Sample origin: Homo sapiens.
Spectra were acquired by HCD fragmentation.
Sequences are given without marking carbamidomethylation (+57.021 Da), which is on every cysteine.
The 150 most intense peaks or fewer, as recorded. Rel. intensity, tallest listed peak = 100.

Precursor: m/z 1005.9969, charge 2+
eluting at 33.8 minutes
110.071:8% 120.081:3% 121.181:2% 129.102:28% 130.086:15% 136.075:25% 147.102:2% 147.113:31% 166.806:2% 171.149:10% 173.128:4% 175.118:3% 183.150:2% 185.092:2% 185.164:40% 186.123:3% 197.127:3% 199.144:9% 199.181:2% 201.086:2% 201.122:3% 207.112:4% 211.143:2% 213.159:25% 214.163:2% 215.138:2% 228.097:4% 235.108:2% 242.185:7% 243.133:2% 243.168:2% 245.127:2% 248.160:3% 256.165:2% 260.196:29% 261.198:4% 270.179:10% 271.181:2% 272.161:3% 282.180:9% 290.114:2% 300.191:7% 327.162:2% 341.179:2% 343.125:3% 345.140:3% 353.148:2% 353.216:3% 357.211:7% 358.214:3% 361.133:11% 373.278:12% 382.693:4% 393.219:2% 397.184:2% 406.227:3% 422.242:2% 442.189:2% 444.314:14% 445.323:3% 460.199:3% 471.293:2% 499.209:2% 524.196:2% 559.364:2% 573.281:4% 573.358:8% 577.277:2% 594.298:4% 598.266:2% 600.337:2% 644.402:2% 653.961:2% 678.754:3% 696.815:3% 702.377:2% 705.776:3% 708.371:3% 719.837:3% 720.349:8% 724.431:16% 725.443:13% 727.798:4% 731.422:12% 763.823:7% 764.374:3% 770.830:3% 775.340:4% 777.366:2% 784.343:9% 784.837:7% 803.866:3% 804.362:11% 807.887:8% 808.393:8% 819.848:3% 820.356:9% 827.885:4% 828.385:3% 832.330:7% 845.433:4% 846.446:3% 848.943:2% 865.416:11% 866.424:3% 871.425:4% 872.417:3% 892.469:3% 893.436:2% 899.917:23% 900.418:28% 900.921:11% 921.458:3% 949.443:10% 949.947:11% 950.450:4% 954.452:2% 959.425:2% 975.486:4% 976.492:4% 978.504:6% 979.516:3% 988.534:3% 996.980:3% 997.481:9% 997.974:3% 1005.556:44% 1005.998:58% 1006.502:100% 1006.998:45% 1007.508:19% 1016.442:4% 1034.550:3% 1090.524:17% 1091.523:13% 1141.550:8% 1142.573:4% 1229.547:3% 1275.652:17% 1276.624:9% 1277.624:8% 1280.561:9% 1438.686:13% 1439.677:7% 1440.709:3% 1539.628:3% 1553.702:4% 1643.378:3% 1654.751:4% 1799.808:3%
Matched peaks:
m/z 147.113: y1
m/z 260.196: y2
m/z 373.278: y3
m/z 444.314: y4
m/z 573.358: y5
m/z 644.402: y6
m/z 731.422: y7
m/z 975.486: y9
m/z 1090.524: y10
m/z 1275.652: y12
m/z 1438.686: y13
m/z 1553.702: y14
m/z 777.366: y14^2+
m/z 1654.751: y15
m/z 827.885: y15^2+
m/z 871.425: y16^2+
m/z 899.917: y17^2+
m/z 949.443: y18^2+
m/z 213.159: b2
m/z 270.179: b3
m/z 357.211: b4
m/z 573.281: b6
m/z 921.458: b9
m/z 1280.561: b12
m/z 784.343: b15^2+
m/z 819.848: b16^2+
m/z 129.102: y1-H2O
m/z 130.086: y1-NH3
m/z 243.168: y2-NH3
m/z 775.340: b15-H2O^2+
m/z 185.164: a2
m/z 242.185: a3
m/z 996.980: p-H2O^2+
m/z 997.481: p-NH3^2+
m/z 186.123: internal GK
m/z 201.086: internal AE
m/z 361.133: internal GSTD
m/z 136.075: imm(Y)
m/z 214.163: b2 M+1
m/z 261.198: y2 M+1
m/z 271.181: b3 M+1
m/z 358.214: b4 M+1
m/z 828.385: y15^2+ M+1
m/z 900.418: y17^2+ M+1
m/z 900.921: y17^2+ M+2
m/z 949.947: y18^2+ M+1
m/z 950.450: y18^2+ M+2
m/z 976.492: y9 M+1
m/z 997.974: p-NH3^2+ M+1
m/z 1091.523: y10 M+1
m/z 1439.677: y13 M+1
Ranked matches:
* IVGSTDYGKDEDSAEALLK | 0.99
PTMs: none
Mass error: -0.0 ppm
Share of listed intensity explained: 45%
From protein: Spectrin alpha chain, non-erythrocytic 1 (SPTAN1, Q13813)
Taxon: Homo sapiens
Stretches of unproven order: G8-K9, E11-D12